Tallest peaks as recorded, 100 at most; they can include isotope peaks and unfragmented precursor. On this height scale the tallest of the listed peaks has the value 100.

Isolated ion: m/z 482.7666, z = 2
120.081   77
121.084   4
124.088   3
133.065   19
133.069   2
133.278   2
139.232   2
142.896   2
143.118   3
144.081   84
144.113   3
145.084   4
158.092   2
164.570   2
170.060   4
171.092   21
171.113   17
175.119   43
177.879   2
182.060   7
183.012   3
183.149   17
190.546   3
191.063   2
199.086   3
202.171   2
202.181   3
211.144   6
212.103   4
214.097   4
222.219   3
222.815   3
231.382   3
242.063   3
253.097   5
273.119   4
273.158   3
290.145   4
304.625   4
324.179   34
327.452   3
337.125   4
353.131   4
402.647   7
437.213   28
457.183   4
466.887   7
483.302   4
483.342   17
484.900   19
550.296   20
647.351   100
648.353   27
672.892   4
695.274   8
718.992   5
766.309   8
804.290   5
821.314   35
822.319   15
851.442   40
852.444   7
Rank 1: IGFPIFDR (99%)
Molecular formula: C47H69N11O11; Theoretical neutral mass: 963.5178 Da; Mass error: +0.9 ppm; Explained intensity: 55%; Bonds covered: 7 of 7; Taxon: Candidatus Thiodictyon; Order not fixed by the main ion series: none
Explained peaks:
- Imm-F, 120.081
- Imm-F isotope, 121.084
- a2, 143.118
- y1-17, 158.092
- b2, 171.113
- y1, 175.119
- int. PI-28, 183.149
- int. PI, 211.144
- y2-17, 273.119
- y2, 290.145
- y5^2, 324.179
- y3, 437.213
- y4, 550.296
- y5, 647.351
- y5 isotope, 648.353
- y7, 851.442
- y7 isotope, 852.444

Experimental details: Organism: Candidatus Thiodictyon syntrophicum str. Cad16. Conditions of this sample: strain: Cad16T; genome: GCA_002813775.1; material: cells from in situ dialysis bag culture; medium: autotrophic Pfennig's medium II; setting: Lake Cadagno chemocline, in situ. The protein sample was treated with trypsin for digestion. Precursors were fragmented using HCD; instrument: Q Exactive.